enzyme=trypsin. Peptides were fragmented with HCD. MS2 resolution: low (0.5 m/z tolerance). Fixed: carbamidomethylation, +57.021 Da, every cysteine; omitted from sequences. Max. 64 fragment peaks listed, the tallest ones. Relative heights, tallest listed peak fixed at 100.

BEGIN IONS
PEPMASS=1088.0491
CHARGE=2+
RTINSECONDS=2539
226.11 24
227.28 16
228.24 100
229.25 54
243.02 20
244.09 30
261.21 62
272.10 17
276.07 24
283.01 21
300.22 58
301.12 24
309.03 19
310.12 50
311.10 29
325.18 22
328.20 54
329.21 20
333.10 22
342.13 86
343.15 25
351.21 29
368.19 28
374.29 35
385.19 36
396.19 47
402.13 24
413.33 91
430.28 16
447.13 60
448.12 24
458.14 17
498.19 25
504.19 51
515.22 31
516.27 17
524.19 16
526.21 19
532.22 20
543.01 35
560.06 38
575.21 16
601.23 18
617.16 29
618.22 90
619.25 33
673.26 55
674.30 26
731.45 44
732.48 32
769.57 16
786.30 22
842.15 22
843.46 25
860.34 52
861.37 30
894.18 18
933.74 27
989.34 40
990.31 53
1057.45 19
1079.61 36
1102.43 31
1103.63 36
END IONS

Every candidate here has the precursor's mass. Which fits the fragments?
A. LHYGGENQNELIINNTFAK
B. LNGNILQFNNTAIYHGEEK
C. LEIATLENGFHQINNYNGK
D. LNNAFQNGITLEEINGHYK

D = LNNAFQNGITLEEINGHYK.

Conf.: 0.99
Marked peaks:
mz,ion
228.24,b2
413.33,b4
618.22,y5
342.13,b3
447.13,y3
860.34,y7
504.19,y4
310.12,y2
396.19,b4-NH3
731.45,y6
989.34,y8
560.06,b5
619.25,y5 13C
1102.43,y9
861.37,y7 13C
448.12,y3 13C
325.18,b3-NH3
532.22,a5
601.23,y5-NH3